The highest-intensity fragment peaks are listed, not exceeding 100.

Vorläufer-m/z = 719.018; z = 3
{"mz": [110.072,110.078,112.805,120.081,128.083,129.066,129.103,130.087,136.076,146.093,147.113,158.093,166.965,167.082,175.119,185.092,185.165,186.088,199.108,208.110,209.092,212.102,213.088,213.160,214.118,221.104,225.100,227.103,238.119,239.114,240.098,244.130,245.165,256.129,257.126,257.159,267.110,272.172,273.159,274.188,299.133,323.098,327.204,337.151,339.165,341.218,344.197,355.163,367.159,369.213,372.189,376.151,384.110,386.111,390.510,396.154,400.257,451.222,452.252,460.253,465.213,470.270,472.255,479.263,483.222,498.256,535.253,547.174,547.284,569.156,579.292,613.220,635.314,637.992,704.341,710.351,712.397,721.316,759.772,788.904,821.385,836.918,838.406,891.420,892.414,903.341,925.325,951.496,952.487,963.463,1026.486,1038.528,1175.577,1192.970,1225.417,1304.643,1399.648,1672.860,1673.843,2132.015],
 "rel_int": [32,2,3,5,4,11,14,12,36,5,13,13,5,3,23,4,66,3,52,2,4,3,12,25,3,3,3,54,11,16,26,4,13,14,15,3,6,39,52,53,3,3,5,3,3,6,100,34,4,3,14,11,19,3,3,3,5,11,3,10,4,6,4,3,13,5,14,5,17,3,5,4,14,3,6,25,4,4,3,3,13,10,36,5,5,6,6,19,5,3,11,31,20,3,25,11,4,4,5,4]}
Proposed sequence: PEQQPSALEHSIQYSGEVR
Estimated probability: 99%
Competing matches: none found
Modified residues: none
Calculated mass: 2154.0342 Da
Matched intensity: 49%
Bonds covered: 13 of 18
From protein: Catalase (CAT, P04040)
Neutral mass: 2154.032 Da
Identified fragments: 227.103 (b2) | 274.188 (y2) | 199.108 (a2) | 838.406 (y7) | 136.076 (Y immonium) | 355.163 (b3) | 110.072 (H immonium) | 1038.528 (y9) | 710.351 (y6) | 175.119 (y1) | 1175.577 (y10) | 951.496 (y8) | 547.284 (y5) | 239.114 (int(EH-CO)) | 257.126 (int(QQ)) | 635.314 (int(PSALEH)) | 256.129 (int(PSA)) | 158.093 (y1-NH3) | 483.222 (b4) | 821.385 (y7-NH3) | 1304.643 (y11) | 238.119 (int(PSA-H2O)) | 460.253 (y4) | 836.918 (y15²⁺) | 267.110 (int(EH)) | 498.256 (int(PSALE)) | 579.292 (y10-H2O²⁺) | 465.213 (b4-H2O) | 209.092 (b2-H2O) | 185.092 (int(PS)) | 721.316 (b7-NH3) | 1672.860 (y15) | 167.082 (int(PS-H2O)) | 337.151 (b3-H2O) | 369.213 (int(PSAL)) | 257.159 (y2-NH3) | 225.100 (int(HS))

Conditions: The sample was obtained from Homo sapiens. Fragmentation = HCD.